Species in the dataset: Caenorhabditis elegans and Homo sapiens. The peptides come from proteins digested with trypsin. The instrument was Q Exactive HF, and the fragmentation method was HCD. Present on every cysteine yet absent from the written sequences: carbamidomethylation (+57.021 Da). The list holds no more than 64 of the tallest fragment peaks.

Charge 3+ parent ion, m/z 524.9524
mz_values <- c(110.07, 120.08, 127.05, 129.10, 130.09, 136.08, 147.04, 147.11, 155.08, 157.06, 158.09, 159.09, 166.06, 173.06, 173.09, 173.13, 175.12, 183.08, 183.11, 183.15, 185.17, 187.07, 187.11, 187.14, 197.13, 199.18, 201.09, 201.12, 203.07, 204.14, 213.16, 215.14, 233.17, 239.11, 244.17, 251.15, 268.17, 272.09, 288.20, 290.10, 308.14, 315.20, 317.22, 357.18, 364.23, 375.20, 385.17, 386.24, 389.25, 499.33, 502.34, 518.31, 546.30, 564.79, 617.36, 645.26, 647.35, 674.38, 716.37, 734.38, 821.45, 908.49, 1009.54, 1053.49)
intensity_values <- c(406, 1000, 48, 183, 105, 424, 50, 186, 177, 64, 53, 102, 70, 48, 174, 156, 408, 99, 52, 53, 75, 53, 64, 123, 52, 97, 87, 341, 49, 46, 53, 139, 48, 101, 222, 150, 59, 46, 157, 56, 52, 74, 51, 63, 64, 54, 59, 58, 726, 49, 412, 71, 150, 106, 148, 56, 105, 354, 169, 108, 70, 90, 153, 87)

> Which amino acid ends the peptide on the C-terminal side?
R, that is, arginine.

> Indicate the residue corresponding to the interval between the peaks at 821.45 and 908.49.
The difference is 87.04, which corresponds to serine (S), residue mass 87.03.

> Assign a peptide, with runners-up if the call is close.
  EAIIHTSFGDITIR: 0.99

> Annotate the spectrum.
110.07  imm(H)
120.08  imm(F)
158.09  y1-NH3
173.06  internal GD
173.09  a2
175.12  y1
183.08  b2-H2O
187.14  internal IT-CO
197.13  internal IT-H2O
201.09  b2
215.14  internal IT
239.11  internal HT
251.15  internal IH
288.20  y2
364.23  internal IIH
389.25  y3
502.34  y4
546.30  b5-H2O
564.79  y10-H2O^2
617.36  y5
647.35  b6-H2O
674.38  y6
734.38  b7-H2O
821.45  y7
908.49  y8
1009.54  y9
1053.49  b10-H2O

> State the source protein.
peptidylprolyl isomerase (cyn-15, Q9U1Q3, Caenorhabditis elegans), residues 475 to 488.